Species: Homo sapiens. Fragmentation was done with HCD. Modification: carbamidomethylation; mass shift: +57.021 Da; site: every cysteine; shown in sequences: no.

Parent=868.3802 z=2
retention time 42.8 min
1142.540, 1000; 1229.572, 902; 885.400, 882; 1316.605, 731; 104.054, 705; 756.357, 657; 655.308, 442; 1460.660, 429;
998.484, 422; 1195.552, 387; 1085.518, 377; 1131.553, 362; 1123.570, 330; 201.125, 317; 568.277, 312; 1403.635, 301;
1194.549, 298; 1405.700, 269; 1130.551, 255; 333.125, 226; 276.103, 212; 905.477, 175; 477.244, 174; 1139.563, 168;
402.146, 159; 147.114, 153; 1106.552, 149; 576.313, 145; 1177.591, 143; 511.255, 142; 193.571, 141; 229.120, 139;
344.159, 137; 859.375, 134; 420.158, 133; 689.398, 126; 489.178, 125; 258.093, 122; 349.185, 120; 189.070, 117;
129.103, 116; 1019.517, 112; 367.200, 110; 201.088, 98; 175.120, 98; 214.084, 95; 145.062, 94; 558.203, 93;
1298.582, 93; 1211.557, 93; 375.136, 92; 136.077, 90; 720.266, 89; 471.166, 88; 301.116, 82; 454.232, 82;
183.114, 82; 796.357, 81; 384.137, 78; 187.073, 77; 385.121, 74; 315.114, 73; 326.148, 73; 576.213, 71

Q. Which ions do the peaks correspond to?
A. 147.114 is y(1) +K, 367.200 is y(3) +GY, 454.232 is y(4) +S, 511.255 is y(5) +G, 568.277 is y(6) +G, 655.308 is y(7) +S, 756.357 is y(8) +T, 885.400 is y(9) +Q(+0.98), 998.484 is y(10) +I, 1085.518 is y(11) +S, 1142.540 is y(12) +G, 1229.572 is y(13) +S, 1316.605 is y(14) +S, 1403.635 is y(15) +S, 1460.660 is y(16) +G, 796.357 is y(17) 2+ +M, 145.062 is b(2) +SG, 276.103 is b(3) +M, 333.125 is b(4) +G, 420.158 is b(5) +S, 129.103 is y(1)-H2O, 1211.557 is y(13)-H2O, 258.093 is b(3)-H2O, 315.114 is b(4)-H2O, 402.146 is b(5)-H2O, 489.178 is b(6)-H2O, 576.213 is b(7)-H2O, 720.266 is b(9)-H2O, 859.375 is prec-H2O 2+, 183.114 is internal SI-H2O, 189.070 is internal GM, 201.125 is internal SI, 104.054 is imm(M), 136.077 is imm(Y)

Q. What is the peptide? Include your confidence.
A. SGMGSSSGSIQ(+0.98)TSGGSGYK, very high

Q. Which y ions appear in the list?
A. y1, y3, y4, y5, y6, y7, y8, y9, y10, y11, y12, y13, y14, y15, y16 and y17.

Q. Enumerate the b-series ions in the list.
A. b2, b3, b4 and b5.

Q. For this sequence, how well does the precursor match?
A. Theory gives m/z 868.3756; the error is then +5.3 ppm.